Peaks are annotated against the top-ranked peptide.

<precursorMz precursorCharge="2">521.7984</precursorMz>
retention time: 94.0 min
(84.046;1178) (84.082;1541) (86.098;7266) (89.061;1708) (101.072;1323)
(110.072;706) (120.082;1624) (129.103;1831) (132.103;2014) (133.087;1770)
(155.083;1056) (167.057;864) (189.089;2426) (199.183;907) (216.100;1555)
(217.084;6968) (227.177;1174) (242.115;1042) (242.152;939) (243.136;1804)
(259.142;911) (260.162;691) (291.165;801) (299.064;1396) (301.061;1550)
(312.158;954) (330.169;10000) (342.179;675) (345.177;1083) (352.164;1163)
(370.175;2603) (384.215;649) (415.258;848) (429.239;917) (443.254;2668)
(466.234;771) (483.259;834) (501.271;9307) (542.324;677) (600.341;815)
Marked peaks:
y1 +L 132.10
y2 +Q 260.16
y5 +PGS 501.27
y6 +V 600.34
b2 +SE 217.08
b3 +L 330.17
b4 +L 443.25
b5 +V 542.32
y2-H2O 242.15
y2-NH3 243.14
y5-H2O 483.26
b3-H2O 312.16
a2 189.09
a4 415.26
internal PG 155.08
internal LL-CO 199.18
internal SQ 216.10
internal LL 227.18
internal PGS 242.12
internal PGSQ 370.18
imm(E-H2O) 84.05
imm(L/I) 86.10
imm(Q) 101.07
Best candidate: SELLVPGSQL
P(correct): 0.99
Competing matches: none in contention
Cleavages seen: 6 of 9
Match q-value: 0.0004
Source protein: Ribonucleases P/MRP protein subunit POP1 (POP1, Q99575)

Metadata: Species sampled: Homo sapiens. The sample: strain: HAP1; material: cultured cells; extract: HLA class I immunopeptides (W6/32 immunoprecipitation). The spectra come from peptides that were not subjected to protease digestion. Spectra were recorded on Q Exactive HF using HCD fragmentation.